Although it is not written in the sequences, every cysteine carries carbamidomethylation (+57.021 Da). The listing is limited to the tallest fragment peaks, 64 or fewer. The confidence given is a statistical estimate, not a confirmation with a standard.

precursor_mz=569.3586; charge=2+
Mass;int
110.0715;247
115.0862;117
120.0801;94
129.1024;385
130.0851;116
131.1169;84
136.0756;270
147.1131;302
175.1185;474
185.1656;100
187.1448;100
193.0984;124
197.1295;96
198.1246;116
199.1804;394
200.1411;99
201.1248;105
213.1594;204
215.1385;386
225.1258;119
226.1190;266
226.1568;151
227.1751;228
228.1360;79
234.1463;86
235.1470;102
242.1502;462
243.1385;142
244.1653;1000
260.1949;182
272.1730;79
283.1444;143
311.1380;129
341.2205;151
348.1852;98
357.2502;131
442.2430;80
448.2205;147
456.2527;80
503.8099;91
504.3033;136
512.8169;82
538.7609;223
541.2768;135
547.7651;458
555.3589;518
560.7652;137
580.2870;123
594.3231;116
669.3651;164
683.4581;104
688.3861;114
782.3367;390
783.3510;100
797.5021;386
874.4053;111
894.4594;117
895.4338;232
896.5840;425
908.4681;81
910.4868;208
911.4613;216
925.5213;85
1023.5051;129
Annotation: 175.1185 [y1+], 555.3589 [y5+], 683.4581 [y6+], 797.5021 [y7+], 896.5840 [y8+], 512.8169 [y9++], 242.1502 [b2+], 341.2205 [b3+], 504.3033 [y9-NH3++], 225.1258 [b2-NH3+]
Peptide call: IQVNKPAVLR
Certainty: 99%
Modified residues: none | Precursor error: -0.3 ppm | Bond coverage: 6 of 9 | Source protein: Deoxyribose-phosphate aldolase (DERA, Q3T0V9) | Location: 18-27 | Measured neutral mass: 1136.703 Da | Order not fixed by the main ion series: P6-L9

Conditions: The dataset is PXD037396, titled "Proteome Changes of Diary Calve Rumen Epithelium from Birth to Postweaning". The sample was obtained from Bos taurus. Recorded for this sample: strain: Holstein; material: rumen epithelium. Digest: trypsin. Data were collected with HCD fragmentation on Q Exactive HF.